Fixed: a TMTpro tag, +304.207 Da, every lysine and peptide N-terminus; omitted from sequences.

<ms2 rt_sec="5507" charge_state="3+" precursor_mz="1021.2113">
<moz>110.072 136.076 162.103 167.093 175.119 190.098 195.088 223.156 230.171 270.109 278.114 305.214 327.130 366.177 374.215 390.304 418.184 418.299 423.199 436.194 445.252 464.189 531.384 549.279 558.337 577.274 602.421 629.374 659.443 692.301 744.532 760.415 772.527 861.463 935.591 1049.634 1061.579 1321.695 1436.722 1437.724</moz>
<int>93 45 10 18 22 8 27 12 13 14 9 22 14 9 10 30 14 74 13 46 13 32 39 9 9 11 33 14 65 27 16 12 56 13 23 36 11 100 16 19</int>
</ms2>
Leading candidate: ILAGLYNPGDGHIDPYSLTMALAAGAR
Confidence in the match: 99%
Modifications: only the fixed ones; Formula: C131[13C]7H218N34[15N]2O40S; Theoretical neutral mass: 3060.6027 Da; Precursor mass error: +3.0 ppm; Intensity explained: 87%; Bonds covered: 17 of 26; Protein's organism: Mus musculus; Measured neutral mass: 3060.612 Da; Order not fixed by the main ion series: P8-I13, P15-Y16, S17-L18, A24-A26
Marked peaks:
110.072: imm H
136.076: imm Y
167.093: internal GH-CO
175.119: y1
195.088: internal GH
270.109: internal PGD
278.114: internal YN
305.214: intact tag
327.130: internal PGDG
366.177: internal HID
374.215: y4
390.304: a1
418.299: b1
423.199: internal DGHI
445.252: y5
464.189: internal PGDGH
531.384: b2
558.337: y6
577.274: internal PGDGHI
602.421: b3
629.374: y7
659.443: b4
744.532: a5
760.415: y8
772.527: b5
861.463: y9
935.591: b6
1049.634: b7
1061.579: y11
1321.695: y13
1436.722: y14
1437.724: y14 M+1

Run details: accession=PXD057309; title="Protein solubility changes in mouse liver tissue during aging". The sample is from Mus musculus. Experimental condition: run type: fraction series; material: liver; fraction: 15. Peptides were generated by digestion with trypsin. Fragmentation: HCD; instrument: Orbitrap Exploris 480.